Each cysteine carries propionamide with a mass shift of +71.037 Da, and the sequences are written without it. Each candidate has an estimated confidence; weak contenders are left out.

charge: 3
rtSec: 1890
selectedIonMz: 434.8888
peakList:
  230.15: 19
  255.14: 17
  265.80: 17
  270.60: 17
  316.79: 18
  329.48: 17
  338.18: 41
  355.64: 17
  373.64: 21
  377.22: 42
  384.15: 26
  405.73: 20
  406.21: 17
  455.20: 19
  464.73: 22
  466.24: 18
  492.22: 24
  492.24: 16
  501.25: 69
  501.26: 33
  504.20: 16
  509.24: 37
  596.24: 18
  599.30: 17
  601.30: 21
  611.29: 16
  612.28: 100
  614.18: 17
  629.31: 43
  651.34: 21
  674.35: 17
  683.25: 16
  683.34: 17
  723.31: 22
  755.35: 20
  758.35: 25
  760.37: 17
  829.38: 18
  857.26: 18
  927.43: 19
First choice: TKFPAEQYYR
Est. probability: 99%
Modifications: none
Formula: C61H87N15O17
Theoretical neutral mass: 1301.6404 Da
Matched intensity: 42%
Backbone bonds with an ion: 8 of 9
Species: Homo sapiens
Measured neutral mass: 1301.645 Da
Order not shown by the fragments: Y9-R10
Fragment annotation: 230.15 [b2], 338.18 [y2], 377.22 [b3], 501.25 [y3], 601.30 [y9(2+)], 611.29 [y4-H2O], 612.28 [y4-NH3], 629.31 [y4], 674.35 [b6], 758.35 [y5], 829.38 [y6]

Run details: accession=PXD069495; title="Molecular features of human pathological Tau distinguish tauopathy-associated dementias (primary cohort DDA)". The sample analysed here came from Homo sapiens. Sample details: material: cerebral cortex; clinical group: chronic traumatic encephalopathy; extract: sarkosyl-insoluble fraction. Digestion: trypsin. Acquisition was done on timsTOF Pro.